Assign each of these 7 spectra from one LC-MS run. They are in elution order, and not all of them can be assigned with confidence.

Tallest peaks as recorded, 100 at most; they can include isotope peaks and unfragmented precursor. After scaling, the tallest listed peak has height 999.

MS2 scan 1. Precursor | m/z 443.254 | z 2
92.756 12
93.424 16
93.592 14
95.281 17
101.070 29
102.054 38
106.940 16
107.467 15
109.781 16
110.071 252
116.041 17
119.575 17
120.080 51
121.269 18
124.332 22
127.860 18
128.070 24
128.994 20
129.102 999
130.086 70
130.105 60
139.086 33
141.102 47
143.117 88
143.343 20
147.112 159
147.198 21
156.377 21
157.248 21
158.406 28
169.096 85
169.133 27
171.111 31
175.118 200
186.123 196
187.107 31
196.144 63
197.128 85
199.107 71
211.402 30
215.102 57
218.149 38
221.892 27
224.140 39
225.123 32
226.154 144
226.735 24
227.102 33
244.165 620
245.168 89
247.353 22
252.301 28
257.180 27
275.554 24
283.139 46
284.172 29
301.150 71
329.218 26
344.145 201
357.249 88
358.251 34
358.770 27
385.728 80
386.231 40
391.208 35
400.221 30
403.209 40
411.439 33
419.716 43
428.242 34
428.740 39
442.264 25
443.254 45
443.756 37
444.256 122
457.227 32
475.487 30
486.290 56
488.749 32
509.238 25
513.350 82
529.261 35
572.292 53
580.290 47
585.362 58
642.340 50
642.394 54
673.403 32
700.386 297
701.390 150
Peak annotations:
* 147.112 = y1
* 244.165 = y2
* 357.249 = y3
* 486.290 = y4
* 585.362 = y5
* 700.386 = y6
* 186.123 = b2
* 301.150 = b3
* 400.221 = b4
* 529.261 = b5
* 642.340 = b6
* 129.102 = y1-H2O
* 130.086 = y1-NH3
* 226.154 = y2-H2O
* 169.096 = b2-NH3
* 283.139 = b3-H2O
* 443.254 = p(2+)
* 344.145 = internal-DVE
* 457.227 = internal-DVEL
* 102.054 = imm E
* 130.105 = y1-H2O isotope
* 245.168 = y2 isotope
* 358.251 = y3 isotope
* 443.756 = p(2+) isotope
* 701.390 = y6 isotope
Sequences that fit:
1. GKDVELPK (very high)
Modifications: none | Cleavages seen: 6 of 7 | Cleavage: one end was not made by the enzyme | Order not shown by the fragments: G1-K2

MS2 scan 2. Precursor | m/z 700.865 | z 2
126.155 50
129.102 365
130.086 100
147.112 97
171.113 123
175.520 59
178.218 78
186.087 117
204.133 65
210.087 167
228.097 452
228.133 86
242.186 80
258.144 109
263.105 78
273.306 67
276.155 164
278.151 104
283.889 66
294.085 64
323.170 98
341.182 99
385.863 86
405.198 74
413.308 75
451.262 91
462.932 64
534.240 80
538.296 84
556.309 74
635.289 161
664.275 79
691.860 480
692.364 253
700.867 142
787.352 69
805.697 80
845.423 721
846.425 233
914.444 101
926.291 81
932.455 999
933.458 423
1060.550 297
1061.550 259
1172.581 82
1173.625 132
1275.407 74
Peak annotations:
* 147.112 = y1
* 276.155 = y2
* 405.198 = y3
* 534.240 = y4
* 635.289 = y5
* 845.423 = y7
* 932.455 = y8
* 1060.550 = y9
* 1173.625 = y10
* 228.097 = b2
* 341.182 = b3
* 556.309 = b5
* 129.102 = y1-H2O
* 130.086 = y1-NH3
* 258.144 = y2-H2O
* 914.444 = y8-H2O
* 210.087 = b2-H2O
* 323.170 = b3-H2O
* 451.262 = b4-H2O
* 538.296 = b5-H2O
* 691.860 = p-H2O(2+)
* 700.867 = p(2+)
* 228.133 = internal-NL
* 242.186 = internal-LK
* 692.364 = p-H2O(2+) isotope
* 846.425 = y7 isotope
* 933.458 = y8 isotope
* 1061.550 = y9 isotope
Sequences that fit:
1. (ac)-ANLKSPLTEEEK (moderate)

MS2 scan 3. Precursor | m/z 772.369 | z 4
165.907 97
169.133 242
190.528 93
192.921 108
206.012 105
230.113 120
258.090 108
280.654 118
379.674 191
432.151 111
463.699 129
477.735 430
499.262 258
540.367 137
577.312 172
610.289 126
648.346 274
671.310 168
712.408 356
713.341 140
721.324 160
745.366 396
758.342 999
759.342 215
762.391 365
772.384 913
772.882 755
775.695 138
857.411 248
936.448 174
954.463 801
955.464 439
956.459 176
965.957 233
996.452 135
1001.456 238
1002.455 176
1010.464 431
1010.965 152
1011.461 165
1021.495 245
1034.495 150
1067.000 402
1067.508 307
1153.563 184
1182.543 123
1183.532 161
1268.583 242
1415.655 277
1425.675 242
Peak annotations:
* 499.262 = y4
* 671.310 = y6
* 758.342 = y7
* 379.674 = y7(2+)
* 857.411 = y8
* 954.463 = y9
* 477.735 = y9(2+)
* 1425.675 = y13
* 713.341 = y13(2+)
* 1034.495 = y18(2+)
* 775.695 = y20(3+)
* 577.312 = b5
* 648.346 = b6
* 762.391 = b7
* 1182.543 = b10
* 1010.464 = b17(2+)
* 1067.000 = b18(2+)
* 936.448 = y9-H2O
* 745.366 = b7-NH3
* 1001.456 = b9-H2O
* 230.113 = internal-TQ
* 258.090 = internal-PC(cam)
* 759.342 = y7 isotope
* 955.464 = y9 isotope
* 956.459 = y9 2nd isotope
* 1002.455 = b9-H2O isotope
* 1010.965 = b17(2+) isotope
* 1011.461 = b17(2+) 2nd isotope
* 1067.508 = b18(2+) isotope
Sequences that fit:
1. (+26)-KGAFFANPC(cam)YTQIHPTC(cam)IPVSGDHQSK (very low)

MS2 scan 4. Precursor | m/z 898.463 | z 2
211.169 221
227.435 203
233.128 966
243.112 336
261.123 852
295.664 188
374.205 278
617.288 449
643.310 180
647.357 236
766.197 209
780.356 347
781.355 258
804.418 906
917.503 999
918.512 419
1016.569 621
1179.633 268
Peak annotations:
* 804.418 = y7
* 917.503 = y8
* 1016.569 = y9
* 1179.633 = y10
* 261.123 = b2
* 374.205 = b3
* 617.288 = b5
* 780.356 = b6
* 243.112 = b2-H2O
* 233.128 = a2
* 781.355 = b6 isotope
* 918.512 = y8 isotope
Sequences that fit:
1. (ac)-AFLDQYVIGQDQTKK (low)

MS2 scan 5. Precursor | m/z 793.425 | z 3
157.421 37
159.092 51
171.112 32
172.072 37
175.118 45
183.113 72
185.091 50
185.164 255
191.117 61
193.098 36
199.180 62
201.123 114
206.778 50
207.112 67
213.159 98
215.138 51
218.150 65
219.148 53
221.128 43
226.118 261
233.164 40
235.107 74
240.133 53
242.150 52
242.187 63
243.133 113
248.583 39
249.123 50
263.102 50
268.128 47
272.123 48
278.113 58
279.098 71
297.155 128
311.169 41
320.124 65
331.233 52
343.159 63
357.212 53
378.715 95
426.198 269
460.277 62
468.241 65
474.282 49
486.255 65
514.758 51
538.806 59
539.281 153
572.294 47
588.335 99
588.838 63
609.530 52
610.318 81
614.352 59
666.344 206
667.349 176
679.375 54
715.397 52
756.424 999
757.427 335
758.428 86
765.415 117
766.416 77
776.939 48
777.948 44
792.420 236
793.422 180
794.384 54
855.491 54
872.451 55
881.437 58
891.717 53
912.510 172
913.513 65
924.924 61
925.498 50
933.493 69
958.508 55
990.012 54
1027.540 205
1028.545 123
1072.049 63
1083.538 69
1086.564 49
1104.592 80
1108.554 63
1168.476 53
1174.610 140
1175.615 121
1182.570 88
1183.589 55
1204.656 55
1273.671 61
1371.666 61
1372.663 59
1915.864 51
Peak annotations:
* 218.150 = y2
* 331.233 = y3
* 460.277 = y4
* 756.424 = y7
* 378.715 = y7(2+)
* 855.491 = y8
* 912.510 = y9
* 1027.540 = y10
* 1174.610 = y11
* 1273.671 = y12
* 242.187 = b2
* 357.212 = b3
* 486.255 = b4
* 614.352 = b5
* 715.397 = b6
* 1104.592 = b9
* 201.123 = y2-NH3
* 468.241 = b4-H2O
* 1072.049 = b19-NH3(2+)
* 272.123 = internal-DGV
* 297.155 = internal-PQA
* 320.124 = internal-FDG
* 426.198 = internal-PQAE
* 539.281 = internal-PQAEI
* 610.318 = internal-PQAEIA
* 757.427 = y7 isotope
* 758.428 = y7 2nd isotope
* 913.513 = y9 isotope
* 1028.545 = y10 isotope
* 1175.615 = y11 isotope
Sequences that fit:
1. KLDEKTFLEVFDGVPQAEIAK as its M+1 isotope (very high)
Modifications: none | Cleavages seen: 14 of 20 | Order not shown by the fragments: K1-L2, F7-E9, P15-A17, A20-K21

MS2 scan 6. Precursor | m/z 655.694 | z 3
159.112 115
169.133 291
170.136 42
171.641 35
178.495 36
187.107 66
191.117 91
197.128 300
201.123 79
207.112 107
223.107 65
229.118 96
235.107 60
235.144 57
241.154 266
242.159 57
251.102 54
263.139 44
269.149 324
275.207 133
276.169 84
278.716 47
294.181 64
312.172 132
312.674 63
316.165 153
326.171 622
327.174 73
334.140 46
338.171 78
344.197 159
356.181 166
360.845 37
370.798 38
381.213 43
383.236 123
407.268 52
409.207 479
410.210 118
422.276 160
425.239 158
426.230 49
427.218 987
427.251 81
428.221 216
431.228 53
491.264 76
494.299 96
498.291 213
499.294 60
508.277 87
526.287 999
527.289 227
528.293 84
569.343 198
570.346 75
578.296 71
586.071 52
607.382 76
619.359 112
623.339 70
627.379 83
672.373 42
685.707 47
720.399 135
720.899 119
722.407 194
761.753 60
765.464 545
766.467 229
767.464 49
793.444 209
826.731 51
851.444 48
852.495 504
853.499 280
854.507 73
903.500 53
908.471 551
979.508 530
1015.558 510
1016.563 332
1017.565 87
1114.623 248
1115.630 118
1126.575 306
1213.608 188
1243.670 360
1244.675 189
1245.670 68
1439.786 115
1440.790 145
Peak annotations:
* 275.207 = y2
* 422.276 = y3
* 569.343 = y4
* 765.464 = y6
* 383.236 = y6(2+)
* 852.495 = y7
* 1015.558 = y8
* 1114.623 = y9
* 1243.670 = y10
* 1439.786 = y12
* 720.399 = y12(2+)
* 269.149 = b2
* 356.181 = b3
* 427.218 = b4
* 526.287 = b5
* 623.339 = b6
* 722.407 = b7
* 851.444 = b8
* 338.171 = b3-H2O
* 409.207 = b4-H2O
* 241.154 = a2
* 498.291 = a5
* 169.133 = internal-VP-CO
* 197.128 = internal-VP
* 201.123 = internal-VE-CO
* 223.107 = internal-YS-CO
* 229.118 = internal-VE
* 235.144 = internal-VY-CO
* 251.102 = internal-YS
* 263.139 = internal-VY
* 276.169 = internal-FK
* 326.171 = internal-PVE
* 344.197 = internal-PVF
* 425.239 = internal-VPVE
* 431.228 = internal-SPVF
* 491.264 = internal-PVFF
* 619.359 = internal-PVFFK
* 170.136 = internal-VP-CO isotope
* 242.159 = a2 isotope
* 327.174 = internal-PVE isotope
* 410.210 = b4-H2O isotope
* 428.221 = b4 isotope
* 499.294 = a5 isotope
* 527.289 = b5 isotope
* 528.293 = b5 2nd isotope
* 570.346 = y4 isotope
* 720.899 = y12(2+) isotope
* 766.467 = y6 isotope
* 767.464 = y6 2nd isotope
* 853.499 = y7 isotope
* 854.507 = y7 2nd isotope
* 1016.563 = y8 isotope
* 1017.565 = y8 2nd isotope
* 1115.630 = y9 isotope
* 1244.675 = y10 isotope
* 1245.670 = y10 2nd isotope
* 1440.790 = y12 isotope
Sequences that fit:
1. (+26)-LESAVPVEVYSPVFFKK (high)
Modifications: an acetaldehyde adduct on the N-terminus | Cleavages seen: 13 of 16 | Order not shown by the fragments: L1-E2, P12-V13

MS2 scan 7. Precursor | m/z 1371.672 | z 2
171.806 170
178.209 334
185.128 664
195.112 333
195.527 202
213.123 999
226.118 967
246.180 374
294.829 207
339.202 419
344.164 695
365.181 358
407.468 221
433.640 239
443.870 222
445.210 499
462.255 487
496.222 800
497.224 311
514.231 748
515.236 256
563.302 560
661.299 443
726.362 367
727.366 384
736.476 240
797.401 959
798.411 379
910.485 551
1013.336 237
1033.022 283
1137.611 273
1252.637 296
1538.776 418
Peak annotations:
* 246.180 = y2
* 462.255 = y4
* 563.302 = y5
* 726.362 = y6
* 797.401 = y7
* 910.485 = y8
* 1137.611 = y10
* 1252.637 = y11
* 213.123 = b2
* 344.164 = b3
* 445.210 = b4
* 195.112 = b2-H2O
* 514.231 = b5-H2O
* 661.299 = b6-H2O
* 185.128 = a2
* 226.118 = internal-PQ
* 339.202 = internal-PQL
* 515.236 = b5-H2O isotope
* 798.411 = y7 isotope
Sequences that fit:
1. (ac)-AVMTSFPQLSTGDIDNIIAYTSEVK (low)

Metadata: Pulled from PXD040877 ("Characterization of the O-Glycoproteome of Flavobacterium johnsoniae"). The origin of the sample is Flavobacterium johnsoniae UW101. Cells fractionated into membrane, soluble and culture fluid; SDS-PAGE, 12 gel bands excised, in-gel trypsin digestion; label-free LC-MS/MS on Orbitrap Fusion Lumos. Recorded for this sample: strain: UW101; extract: SDS-PAGE gel bands, trypsin digest. Digestion: trypsin. Instrument used: Orbitrap Fusion Lumos.